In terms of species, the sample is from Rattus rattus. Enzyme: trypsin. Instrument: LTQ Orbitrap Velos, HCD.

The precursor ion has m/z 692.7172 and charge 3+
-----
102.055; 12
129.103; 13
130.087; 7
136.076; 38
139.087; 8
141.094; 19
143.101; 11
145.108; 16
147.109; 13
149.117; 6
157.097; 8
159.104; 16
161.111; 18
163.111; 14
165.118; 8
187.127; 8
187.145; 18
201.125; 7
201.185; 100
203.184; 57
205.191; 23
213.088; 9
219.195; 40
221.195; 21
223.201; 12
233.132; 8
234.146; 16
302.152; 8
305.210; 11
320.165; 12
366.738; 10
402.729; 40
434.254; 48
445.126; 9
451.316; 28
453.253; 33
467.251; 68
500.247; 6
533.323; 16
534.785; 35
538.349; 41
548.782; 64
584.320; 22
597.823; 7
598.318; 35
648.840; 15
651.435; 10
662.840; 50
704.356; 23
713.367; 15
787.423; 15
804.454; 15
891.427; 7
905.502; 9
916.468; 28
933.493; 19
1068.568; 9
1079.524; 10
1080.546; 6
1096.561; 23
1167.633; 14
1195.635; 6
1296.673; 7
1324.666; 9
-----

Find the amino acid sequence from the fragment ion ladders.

Precursor m/z 692.7172 at 3+ works out to 2075.130 Da neutral mass.

The y-ion series, read from the C-terminus, with a start of 19.018 (water plus a proton):
y1 451.316: +432.298 = K(+304.21)
y2 538.349: +87.033 = S
y3 651.435: +113.086 = L/I
Final y -> MH+: 1424.70 = a gap, left open

b ladder as read from the N-terminus, with a proton (1.007) as the base:
b1 434.254: +433.247 = E with the terminal +304.21
b2 533.323: +99.069 = V
b4 804.454: +271.131 = tentatively D + R, order unknown
b5 933.493: +129.039 = E
b6 1096.561: +163.068 = Y
b7 1195.635: +99.074 = V
b8 1324.666: +129.031 = E

b 1324.666 plus y 651.435 differs from the neutral mass plus two protons by 101.04 = T

That gives (+304.21)-EV[271.131]EYVETLSK(+304.21); these steps do not settle the rest. L stands for leucine or isoleucine, which have the same mass.

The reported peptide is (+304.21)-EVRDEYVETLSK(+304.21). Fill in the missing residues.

RD weighs 271.128, for the gap of 271.131.
Whole peptide: calculated 2075.136 Da, measured 2075.130.

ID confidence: 99%
Ion assignments: 451.32 [y1], 538.35 [y2], 651.44 [y3], 434.25 [b1], 533.32 [b2], 804.45 [b4], 402.73 [b4++], 933.49 [b5], 467.25 [b5++], 1096.56 [b6], 548.78 [b6++], 1195.64 [b7], 598.32 [b7++], 1324.67 [b8], 662.84 [b8++], 713.37 [b9++], 787.42 [b4-NH3], 916.47 [b5-NH3], 1079.52 [b6-NH3], 704.36 [b9-H2O++], 905.50 [a5], 1068.57 [a6], 1167.63 [a7], 1296.67 [a8], 201.13 [int(LS)], 500.25 [int(VRDE)], 102.06 [imm(E)], 136.08 [imm(Y)], 305.21 [tag ion]